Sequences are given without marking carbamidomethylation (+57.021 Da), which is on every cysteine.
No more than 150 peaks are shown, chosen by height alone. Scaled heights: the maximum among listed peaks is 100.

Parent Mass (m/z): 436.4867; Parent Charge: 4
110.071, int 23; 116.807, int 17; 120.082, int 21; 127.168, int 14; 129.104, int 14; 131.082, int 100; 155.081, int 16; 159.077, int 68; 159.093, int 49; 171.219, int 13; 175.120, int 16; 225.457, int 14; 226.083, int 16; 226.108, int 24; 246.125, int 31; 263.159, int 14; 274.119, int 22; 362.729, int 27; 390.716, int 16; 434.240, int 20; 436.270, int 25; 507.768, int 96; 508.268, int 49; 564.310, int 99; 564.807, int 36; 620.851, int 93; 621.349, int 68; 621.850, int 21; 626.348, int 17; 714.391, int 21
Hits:
1. SAASWLIFSHPTNRR | strong
Formula: C78H119N25O21; Error: +9.4 ppm; Intensity explained: 76%; Cleavages seen: 6 of 14; Source protein: exo-alpha-sialidase (LOC110078143, A0ABM5FVT4); Location: 341-355; Observed mass: 1741.918 Da
Matched peaks: y1 175.12 | y6++ 390.72 | y8++ 507.77 | y9++ 564.31 | y10++ 620.85 | b2 159.08 | a2 131.08 | internal SW-CO 246.13 | internal SW 274.12 | immonium H 110.07 | immonium F 120.08 | immonium W 159.09 | y8++ M+1 508.27 | y9++ M+1 564.81 | y10++ M+1 621.35 | y10++ M+2 621.85

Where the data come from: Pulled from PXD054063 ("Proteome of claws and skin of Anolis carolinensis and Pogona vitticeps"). Species in the dataset: Anolis carolinensis and Pogona vitticeps. The study tests whether genes linked to claws (hair keratin homologs and epidermal differentiation complex genes EDYM1 and EDCCs) are expressed as proteins in lizard claws. Claws or claw-bearing toes and skin of the green anole and bearded dragon were compared by shotgun proteomics. Experimental condition: material: back skin. Protease used: trypsin. How were the spectra acquired? On Orbitrap Exploris 480, using HCD.